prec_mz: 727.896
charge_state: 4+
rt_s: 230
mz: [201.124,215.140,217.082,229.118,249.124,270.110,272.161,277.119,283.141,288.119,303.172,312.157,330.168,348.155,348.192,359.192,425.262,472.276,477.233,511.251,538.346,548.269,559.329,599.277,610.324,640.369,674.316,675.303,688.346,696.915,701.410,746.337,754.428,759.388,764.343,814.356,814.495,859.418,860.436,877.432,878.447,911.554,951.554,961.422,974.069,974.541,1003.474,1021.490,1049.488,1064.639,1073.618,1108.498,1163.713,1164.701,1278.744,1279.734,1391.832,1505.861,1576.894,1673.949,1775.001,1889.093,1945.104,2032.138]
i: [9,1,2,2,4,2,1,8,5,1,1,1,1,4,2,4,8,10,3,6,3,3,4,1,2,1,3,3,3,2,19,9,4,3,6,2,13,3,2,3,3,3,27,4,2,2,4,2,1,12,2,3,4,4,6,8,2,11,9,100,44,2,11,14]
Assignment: SLFEASEISGITPANLDVLHLYIHLR (confidence 99%)
Molecular formula: C133H210N34O39 | Calculated mass: 2907.5494 Da | Explained intensity: 83% | Backbone bonds with an ion: 20 of 25 | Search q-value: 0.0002 | Protein match: tRNA uridine 5-carboxymethylaminomethyl modification enzyme MnmG (mnmG, P56138) | Protein's organism: Helicobacter pylori | Precursor neutral mass: 2907.555 Da
Ions assigned: b2 201.124, int(IT) 215.140, int(SE) 217.082, int(LD) 229.118, int(FE-CO) 249.124, int(EAS-H2O) 270.110, int(GIT) 272.161, int(FE) 277.119, int(PAN) 283.141, int(EAS) 288.119, int(SEI-H2O) 312.157, int(SEI) 330.168, int(FEA) 348.155, b3 348.192, int(SGIT) 359.192, y3 425.262, b4 477.233, int(PANLD) 511.251, y4 538.346, b5 548.269, int(PANLDV) 610.324, y5 701.410, b7-H2O 746.337, b7 764.343, y6 814.495, b8-H2O 859.418, b8 877.432, y7 951.554, b10-H2O 1003.474, b10 1021.490, y8 1064.639, y9 1163.713, y10 1278.744, y12 1505.861, y13 1576.894, y14 1673.949, y15 1775.001, y17 1945.104, y18 2032.138

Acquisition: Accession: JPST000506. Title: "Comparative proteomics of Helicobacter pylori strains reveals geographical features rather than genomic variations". Conditions of this sample: organism: Helicobacter pylori. Peptides were generated by digestion with trypsin.